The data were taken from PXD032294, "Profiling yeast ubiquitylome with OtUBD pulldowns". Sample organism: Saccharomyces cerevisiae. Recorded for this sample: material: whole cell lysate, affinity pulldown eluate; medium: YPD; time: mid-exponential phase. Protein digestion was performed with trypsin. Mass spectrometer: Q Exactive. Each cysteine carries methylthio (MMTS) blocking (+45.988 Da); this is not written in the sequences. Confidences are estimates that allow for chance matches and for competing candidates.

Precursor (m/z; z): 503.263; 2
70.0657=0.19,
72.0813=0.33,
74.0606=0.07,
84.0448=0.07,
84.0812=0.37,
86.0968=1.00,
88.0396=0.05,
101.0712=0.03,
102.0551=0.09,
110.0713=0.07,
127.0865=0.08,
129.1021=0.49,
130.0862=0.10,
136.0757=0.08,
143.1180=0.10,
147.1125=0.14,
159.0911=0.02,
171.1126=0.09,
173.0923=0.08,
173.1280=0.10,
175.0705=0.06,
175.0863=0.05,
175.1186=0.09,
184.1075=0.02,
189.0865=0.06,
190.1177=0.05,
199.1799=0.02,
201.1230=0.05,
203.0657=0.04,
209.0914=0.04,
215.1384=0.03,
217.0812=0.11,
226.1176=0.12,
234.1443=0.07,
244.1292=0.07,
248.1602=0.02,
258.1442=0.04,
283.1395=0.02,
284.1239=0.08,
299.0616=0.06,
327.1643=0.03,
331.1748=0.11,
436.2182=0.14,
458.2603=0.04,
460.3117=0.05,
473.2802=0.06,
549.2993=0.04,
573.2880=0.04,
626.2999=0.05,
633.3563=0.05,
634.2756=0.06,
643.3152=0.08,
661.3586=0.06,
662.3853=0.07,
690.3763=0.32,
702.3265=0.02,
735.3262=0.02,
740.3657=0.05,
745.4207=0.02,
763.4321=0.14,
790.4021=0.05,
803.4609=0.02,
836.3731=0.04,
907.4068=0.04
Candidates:
  DSIGGNITTK: 0.98
PTMs: none; Formula: C41H72N12O17; Bond coverage: 5 of 9; Protein match: Probable phospholipid-transporting ATPase DNF3 (DNF3, Q12674); Protein positions: 1618-1627; Neutral mass: 1004.511 Da; Order taken from the database: D1-S2, G5-T8
Fragment ions:
74.0606: T immonium
84.0812: K-NH3 immonium
86.0968: L/I immonium
88.0396: a(1)
129.1021: y(1)-H2O
130.0862: y(1)-NH3
147.1125: y(1)
175.0705: a(2)
203.0657: b(2)
248.1602: y(2)
258.1442: int. SIG
633.3563: y(6)
690.3763: y(7)
803.4609: y(8)